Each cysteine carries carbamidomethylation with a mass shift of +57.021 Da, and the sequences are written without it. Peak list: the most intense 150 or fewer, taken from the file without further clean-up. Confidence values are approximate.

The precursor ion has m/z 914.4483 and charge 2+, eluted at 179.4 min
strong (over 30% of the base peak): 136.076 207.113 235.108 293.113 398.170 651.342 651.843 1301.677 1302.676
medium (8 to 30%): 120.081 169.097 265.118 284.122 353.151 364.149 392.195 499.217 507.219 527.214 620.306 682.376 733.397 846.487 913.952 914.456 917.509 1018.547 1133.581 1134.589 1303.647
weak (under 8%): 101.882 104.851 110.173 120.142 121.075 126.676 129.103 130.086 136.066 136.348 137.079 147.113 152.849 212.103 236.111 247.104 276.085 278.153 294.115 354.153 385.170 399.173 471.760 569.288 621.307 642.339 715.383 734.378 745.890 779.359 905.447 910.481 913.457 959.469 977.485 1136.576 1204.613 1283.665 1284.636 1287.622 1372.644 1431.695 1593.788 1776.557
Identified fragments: 147.113 y1 | 278.153 y2 | 392.195 y3 | 507.219 y4 | 620.306 y5 | 733.397 y6 | 846.487 y7 | 917.509 y8 | 1018.547 y9 | 1133.581 y10 | 1204.613 y11 | 1301.677 y12 | 651.342 y12++ | 1593.788 y14 | 235.108 b2 | 398.170 b3 | 527.214 b4 | 129.103 y1-H2O | 130.086 y1-NH3 | 715.383 y6-H2O | 1283.665 y12-H2O | 1284.636 y12-NH3 | 642.339 y12-H2O++ | 1303.647 b12-H2O | 207.113 a2 | 499.217 a4 | 905.447 precursor-H2O++ | 169.097 int PA | 265.118 int YE-CO | 284.122 int PAD | 293.113 int YE | 364.149 int AYE | 385.170 int PADT | 569.288 int PADTAL | 136.076 imm(Y) | 137.079 imm(Y) M+1 | 236.111 b2 M+1 | 294.115 int YE M+1 | 399.173 b3 M+1 | 621.307 y5 M+1 | 651.843 y12++ M+1 | 1134.589 y10 M+1 | 1302.676 y12 M+1
Shortlist:
#1 YAYEPADTALLLDNMK (prob. 0.99)
PTMs: none | Chemical formula: C82H126N18O27S | Monoisotopic mass: 1826.8761 Da | Precursor error: +3.3 ppm | Share of listed intensity explained: 85% | Bond coverage: 14 of 15

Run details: Species: Homo sapiens. Recorded for this sample: material: colorectal tissue, microdissected cells (FFPE); clinical group: normal mucosa. Tandem mass spectra were obtained by HCD.